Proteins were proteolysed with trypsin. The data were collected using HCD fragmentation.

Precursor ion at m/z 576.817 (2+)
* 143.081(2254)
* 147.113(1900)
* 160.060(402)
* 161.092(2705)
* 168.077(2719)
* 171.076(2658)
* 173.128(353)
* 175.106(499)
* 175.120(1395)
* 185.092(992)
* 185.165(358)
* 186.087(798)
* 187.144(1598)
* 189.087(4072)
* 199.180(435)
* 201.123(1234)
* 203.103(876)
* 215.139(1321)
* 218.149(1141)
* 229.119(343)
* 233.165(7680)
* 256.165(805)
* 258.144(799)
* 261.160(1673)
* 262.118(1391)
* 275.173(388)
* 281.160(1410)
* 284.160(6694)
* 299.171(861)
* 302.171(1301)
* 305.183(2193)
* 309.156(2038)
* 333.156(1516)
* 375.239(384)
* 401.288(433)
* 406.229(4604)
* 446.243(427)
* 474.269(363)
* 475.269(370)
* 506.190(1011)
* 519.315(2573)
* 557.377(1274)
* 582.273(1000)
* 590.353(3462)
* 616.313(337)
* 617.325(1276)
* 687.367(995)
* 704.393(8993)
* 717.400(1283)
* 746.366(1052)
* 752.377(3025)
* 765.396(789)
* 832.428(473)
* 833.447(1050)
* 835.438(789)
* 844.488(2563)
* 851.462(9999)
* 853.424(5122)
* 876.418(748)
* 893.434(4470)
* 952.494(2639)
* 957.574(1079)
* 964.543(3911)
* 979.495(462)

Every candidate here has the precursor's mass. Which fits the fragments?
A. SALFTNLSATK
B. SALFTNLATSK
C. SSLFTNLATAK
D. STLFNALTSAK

STLFNALTSAK, listed as D. b and y ions matched: 3 for A, 3 for B, 2 for C and 11 for D.

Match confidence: very high
Fragment assignments: 147.113: y1, 161.092: a2, 171.076: b2-H2O, 186.087: int(NA), 187.144: int(TL-CO), 189.087: b2, 201.123: y2-NH3, 215.139: int(TL), 218.149: y2, 233.165: int(LF-CO), 261.160: int(LF), 262.118: int(FN), 284.160: b3-H2O, 299.171: int(NAL), 302.171: b3, 305.183: y3, 333.156: int(FNA), 406.229: y4, 446.243: int(LFNA), 519.315: y5, 590.353: y6, 616.313: b6-H2O, 687.367: y7-NH3, 704.393: y7, 833.447: y8-H2O, 851.462: y8, 964.543: y9